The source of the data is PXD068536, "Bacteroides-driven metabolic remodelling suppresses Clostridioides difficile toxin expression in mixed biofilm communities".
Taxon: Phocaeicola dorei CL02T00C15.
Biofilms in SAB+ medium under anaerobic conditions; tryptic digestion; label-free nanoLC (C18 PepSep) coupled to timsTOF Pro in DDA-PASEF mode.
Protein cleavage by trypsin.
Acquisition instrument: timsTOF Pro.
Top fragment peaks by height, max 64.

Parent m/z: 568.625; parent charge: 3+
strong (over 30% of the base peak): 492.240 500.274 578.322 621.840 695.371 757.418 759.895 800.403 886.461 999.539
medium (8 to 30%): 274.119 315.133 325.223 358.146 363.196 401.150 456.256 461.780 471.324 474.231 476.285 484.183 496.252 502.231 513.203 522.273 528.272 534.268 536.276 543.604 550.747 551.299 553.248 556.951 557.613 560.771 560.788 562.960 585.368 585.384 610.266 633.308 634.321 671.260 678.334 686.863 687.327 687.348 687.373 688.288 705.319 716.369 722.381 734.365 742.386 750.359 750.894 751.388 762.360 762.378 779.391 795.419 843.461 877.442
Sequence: NAEFSGVLEGDNPVKK (confidence 0.99)
Formula: C74H118N20O26
Share of listed intensity explained: 58%
Bonds covered: 11 of 15
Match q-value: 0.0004
Neutral mass: 1702.853 Da
Marked peaks:
mz,ion
471.324,y4
585.368,y5
757.418,y7
886.461,y8
999.539,y9
500.274,y9(2+)
578.322,y11(2+)
621.840,y12(2+)
695.371,y13(2+)
759.895,y14(2+)
795.419,y15(2+)
315.133,b3
705.319,b7
779.391,b15(2+)
686.863,y13-NH3(2+)
750.894,y14-H2O(2+)
751.388,y14-NH3(2+)
688.288,b7-NH3
800.403,b8-H2O
562.960,p-NH3(3+)
325.223,int PVK